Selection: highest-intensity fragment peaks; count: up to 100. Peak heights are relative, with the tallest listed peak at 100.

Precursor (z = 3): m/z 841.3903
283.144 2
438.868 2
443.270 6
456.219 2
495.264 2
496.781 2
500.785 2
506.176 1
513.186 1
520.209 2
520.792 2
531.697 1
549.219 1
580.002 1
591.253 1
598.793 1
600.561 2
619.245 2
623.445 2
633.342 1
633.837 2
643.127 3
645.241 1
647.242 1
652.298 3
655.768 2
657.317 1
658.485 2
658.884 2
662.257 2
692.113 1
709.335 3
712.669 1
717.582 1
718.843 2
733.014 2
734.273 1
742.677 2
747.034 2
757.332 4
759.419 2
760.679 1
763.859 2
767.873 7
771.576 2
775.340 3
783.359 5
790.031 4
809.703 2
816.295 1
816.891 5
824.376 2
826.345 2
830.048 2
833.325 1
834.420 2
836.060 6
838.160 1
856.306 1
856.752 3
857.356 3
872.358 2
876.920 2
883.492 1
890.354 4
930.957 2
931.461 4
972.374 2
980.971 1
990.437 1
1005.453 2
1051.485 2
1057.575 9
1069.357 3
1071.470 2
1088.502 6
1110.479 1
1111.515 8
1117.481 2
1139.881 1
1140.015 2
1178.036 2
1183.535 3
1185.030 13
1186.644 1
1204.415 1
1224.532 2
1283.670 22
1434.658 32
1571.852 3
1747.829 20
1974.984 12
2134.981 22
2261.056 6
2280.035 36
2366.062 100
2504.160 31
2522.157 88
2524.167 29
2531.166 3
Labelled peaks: 2366.062 = y21; 2522.157 = precursor; 1434.658 = y12; 1283.670 = y11; 2134.981 = y18; 1747.829 = y15; 1974.984 = y17; 1057.575 = y9; 1111.515 = y19++; 443.270 = y7++; 1088.502 = b11; 2261.056 = y20-H2O; 816.891 = y14++; 757.332 = b8-H2O; 890.354 = b9; 775.340 = b8; 1183.535 = y21++; 709.335 = y12-NH3++; 633.837 = y11-NH3++; 1071.470 = b11-NH3; 1140.015 = y20++; 283.144 = b4-H2O; 662.257 = b7; 872.358 = b9-H2O; 520.792 = y9-NH3++; 930.957 = y16++; 500.785 = y8++; 633.342 = y11-H2O++; 1186.644 = y10; 645.241 = b7-NH3
Sequences that fit:
* GVSGSC[Carbamidomethyl]NIDVVC[Trioxidation]PEGDGRRDIIR: good
Chemical formula: C99H168N34O39S2
Calculated monoisotopic mass: 2521.1649 Da
Matched intensity: 60%
Cleavages seen: 14 of 22
Residues whose order the peaks leave open: G1-V2, G17-R23

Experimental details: Origin (species): Zeuxo ezoensis. Protease used: trypsin. Mass spectrometer: timsTOF Pro.